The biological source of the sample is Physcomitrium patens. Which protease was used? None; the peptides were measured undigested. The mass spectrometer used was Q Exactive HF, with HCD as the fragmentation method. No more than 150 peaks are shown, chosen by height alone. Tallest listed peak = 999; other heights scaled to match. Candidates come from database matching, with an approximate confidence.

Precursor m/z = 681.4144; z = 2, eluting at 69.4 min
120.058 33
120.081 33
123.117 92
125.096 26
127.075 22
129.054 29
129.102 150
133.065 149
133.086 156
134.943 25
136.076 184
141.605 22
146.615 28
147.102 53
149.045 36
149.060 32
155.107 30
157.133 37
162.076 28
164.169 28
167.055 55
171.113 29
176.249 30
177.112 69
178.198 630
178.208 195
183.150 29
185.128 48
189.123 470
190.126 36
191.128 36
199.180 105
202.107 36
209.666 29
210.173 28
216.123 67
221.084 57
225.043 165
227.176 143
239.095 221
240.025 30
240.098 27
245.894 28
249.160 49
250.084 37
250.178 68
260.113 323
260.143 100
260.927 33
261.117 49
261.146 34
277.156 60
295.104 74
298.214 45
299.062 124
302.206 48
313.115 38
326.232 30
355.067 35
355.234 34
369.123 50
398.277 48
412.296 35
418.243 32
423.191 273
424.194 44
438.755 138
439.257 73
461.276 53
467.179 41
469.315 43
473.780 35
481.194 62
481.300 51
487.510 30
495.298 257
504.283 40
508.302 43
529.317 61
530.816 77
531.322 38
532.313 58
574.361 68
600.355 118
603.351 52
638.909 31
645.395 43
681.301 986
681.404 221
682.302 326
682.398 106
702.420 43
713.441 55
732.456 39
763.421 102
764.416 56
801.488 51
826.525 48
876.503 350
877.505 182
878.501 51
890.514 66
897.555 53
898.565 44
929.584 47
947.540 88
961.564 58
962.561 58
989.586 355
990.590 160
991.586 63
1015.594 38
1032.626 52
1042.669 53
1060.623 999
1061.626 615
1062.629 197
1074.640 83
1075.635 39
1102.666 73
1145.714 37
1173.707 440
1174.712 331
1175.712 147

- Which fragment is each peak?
  189.123 is y2, 302.206 is y3, 260.143 is b2, 529.317 is b5, 600.355 is b6, 763.421 is b7, 876.503 is b8, 438.755 is b8^2+, 989.586 is b9, 495.298 is b9^2+, 1060.623 is b10, 530.816 is b10^2+, 1173.707 is b11, 171.113 is y2-H2O, 355.234 is y4-H2O, 1032.626 is a10, 1145.714 is a11, 298.214 is int(LLA), 398.277 is int(KVVA), 461.276 is int(AYLL), 136.076 is immonium Y, 190.126 is y2 13C, 261.146 is b2 13C, 439.257 is b8^2+ 13C, 531.322 is b10^2+ 13C, 877.505 is b8 13C, 878.501 is b8 13C2, 990.590 is b9 13C, 991.586 is b9 13C2, 1061.626 is b10 13C, 1062.629 is b10 13C2, 1174.712 is b11 13C, 1175.712 is b11 13C2

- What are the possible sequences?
  #1 MKVVAAYLLALLG, 0.99

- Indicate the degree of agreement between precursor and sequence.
  With a calculated m/z of 681.4149, the error comes to -0.7 ppm.

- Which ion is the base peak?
  The peak at m/z 1060.623 is assigned to b10, which represents the first 10 residues (MKVVAAYLLA), charge 1+.